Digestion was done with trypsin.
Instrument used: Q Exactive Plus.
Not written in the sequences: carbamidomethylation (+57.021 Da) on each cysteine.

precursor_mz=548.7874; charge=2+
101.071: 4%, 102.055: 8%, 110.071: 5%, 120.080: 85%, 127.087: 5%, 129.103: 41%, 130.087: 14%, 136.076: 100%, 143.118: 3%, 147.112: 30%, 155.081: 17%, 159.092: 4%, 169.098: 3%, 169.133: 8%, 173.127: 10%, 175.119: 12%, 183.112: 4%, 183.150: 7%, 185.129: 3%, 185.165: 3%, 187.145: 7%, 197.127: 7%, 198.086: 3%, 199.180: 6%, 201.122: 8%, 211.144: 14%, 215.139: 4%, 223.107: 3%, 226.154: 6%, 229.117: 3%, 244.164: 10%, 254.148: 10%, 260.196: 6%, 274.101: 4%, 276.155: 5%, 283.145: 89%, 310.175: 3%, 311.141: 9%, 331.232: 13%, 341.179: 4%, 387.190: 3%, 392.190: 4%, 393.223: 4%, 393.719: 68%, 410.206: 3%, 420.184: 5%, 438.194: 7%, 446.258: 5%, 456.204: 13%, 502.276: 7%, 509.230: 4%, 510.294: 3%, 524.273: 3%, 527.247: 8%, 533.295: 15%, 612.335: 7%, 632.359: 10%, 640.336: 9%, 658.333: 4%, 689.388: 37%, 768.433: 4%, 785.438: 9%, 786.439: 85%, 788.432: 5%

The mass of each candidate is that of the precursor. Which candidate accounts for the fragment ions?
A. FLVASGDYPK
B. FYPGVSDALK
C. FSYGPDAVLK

B, which is FYPGVSDALK. Matched b and y ions per candidate: 2 for A, 10 for B and 2 for C.

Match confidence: 99%
Explained peaks: [(147.112, "y1"), (260.196, "y2"), (331.232, "y3"), (446.258, "y4"), (533.295, "y5"), (632.359, "y6"), (689.388, "y7"), (786.439, "y8"), (393.719, "y8++"), (311.141, "b2"), (129.103, "y1-H2O"), (130.087, "y1-NH3"), (768.433, "y8-H2O"), (283.145, "a2"), (127.087, "int PG-CO"), (155.081, "int PG"), (185.129, "int AL"), (254.148, "int PGV"), (274.101, "int SDA"), (341.179, "int PGVS"), (456.204, "int PGVSD"), (527.247, "int PGVSDA"), (120.080, "F immonium"), (136.076, "Y immonium")]